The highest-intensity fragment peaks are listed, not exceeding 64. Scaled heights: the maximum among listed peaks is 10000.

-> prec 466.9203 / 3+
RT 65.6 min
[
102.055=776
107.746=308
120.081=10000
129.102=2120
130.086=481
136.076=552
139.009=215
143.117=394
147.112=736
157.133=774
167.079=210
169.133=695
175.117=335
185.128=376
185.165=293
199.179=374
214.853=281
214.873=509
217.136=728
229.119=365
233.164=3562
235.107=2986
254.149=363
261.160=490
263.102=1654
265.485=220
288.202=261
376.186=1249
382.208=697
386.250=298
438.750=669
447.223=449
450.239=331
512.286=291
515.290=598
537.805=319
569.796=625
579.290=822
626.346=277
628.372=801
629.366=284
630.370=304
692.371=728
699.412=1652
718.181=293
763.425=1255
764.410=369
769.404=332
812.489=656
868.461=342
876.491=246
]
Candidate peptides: {"FIDFLAIEM(+15.99)RK": 0.99}
Intensity explained: 77%
Measured neutral mass: 1397.739 Da
Peak labels:
immonium F	120.081
a2	233.164
internal-DF-28	235.107
y1-18	129.102
internal-DF	263.102
y6-64	699.412
b3	376.186
y4	579.290
y5-64	628.372
immonium E	102.055
internal-LA-28	157.133
y1	147.112
y5	692.371
y6^2	382.208
y7^2	438.750
y9^2	569.796
y4-64	515.290
b2	261.160
y1-17	130.086
internal-DFLA	447.223
internal-LA	185.128
internal-ID	229.119
y3-64	386.250
y8^2	512.286
y10^2	626.346
y7	876.491

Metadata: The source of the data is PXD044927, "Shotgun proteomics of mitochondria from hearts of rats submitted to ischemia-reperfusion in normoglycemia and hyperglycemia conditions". The sample was prepared from Rattus norvegicus. Conditions of this sample: material: cardiac mitochondria; treatment: ex vivo ischemia-reperfusion; medium: hyperglycemic Krebs-Henseleit buffer. The peptides come from proteins digested with trypsin. Run on Q Exactive HF.